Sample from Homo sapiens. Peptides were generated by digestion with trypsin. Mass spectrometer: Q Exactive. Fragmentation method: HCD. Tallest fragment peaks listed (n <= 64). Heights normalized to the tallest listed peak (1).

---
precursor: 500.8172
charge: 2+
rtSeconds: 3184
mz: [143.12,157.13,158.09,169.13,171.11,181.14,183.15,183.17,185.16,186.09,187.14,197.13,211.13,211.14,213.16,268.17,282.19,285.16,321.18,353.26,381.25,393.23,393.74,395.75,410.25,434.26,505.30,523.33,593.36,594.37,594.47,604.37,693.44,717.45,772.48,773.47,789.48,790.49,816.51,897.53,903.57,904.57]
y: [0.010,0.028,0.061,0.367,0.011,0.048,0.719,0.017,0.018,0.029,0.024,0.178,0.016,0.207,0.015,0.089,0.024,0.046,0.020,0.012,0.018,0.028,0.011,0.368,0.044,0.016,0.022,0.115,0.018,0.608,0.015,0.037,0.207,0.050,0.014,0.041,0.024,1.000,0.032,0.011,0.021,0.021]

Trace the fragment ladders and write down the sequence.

Precursor at m/z 500.8172 and 2+, hence neutral mass 999.620 Da.

y series, read from the C-terminus, starting from water plus a proton (19.018):
y1 181.14: +162.12 = R(+6.02)
y2 282.19: +101.05 = T
y3 410.25: +128.06 = Q
y4 523.33: +113.08 = L/I
y5 594.37: +71.04 = A
y6 693.44: +99.07 = V
y7 790.49: +97.05 = P
y8 903.57: +113.08 = L/I
Step from the final y ion to the whole peptide (MH+): 97.06 = P

Match: PLPVALQTR[+6.0201], calculated mass 999.617 Da. The steps do not tell L from I, so the letters chosen there are not shown by the ladders.

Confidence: secure, 99%
Labelled peaks: y7 (790.49); a2 (183.15); y5 (594.37); y7^2 (395.75); internal PV-28 (169.13); b2 (211.14); y6 (693.44); internal PV (197.13); y4 (523.33); internal PVA (268.17); y1 (181.14); y3 (410.25); y7-17 (773.47); y2 (282.19); y8 iso1 (904.57); y8 (903.57); internal LPVA (381.25); y7-18 (772.48); internal VA (171.11); internal VA-28 (143.12)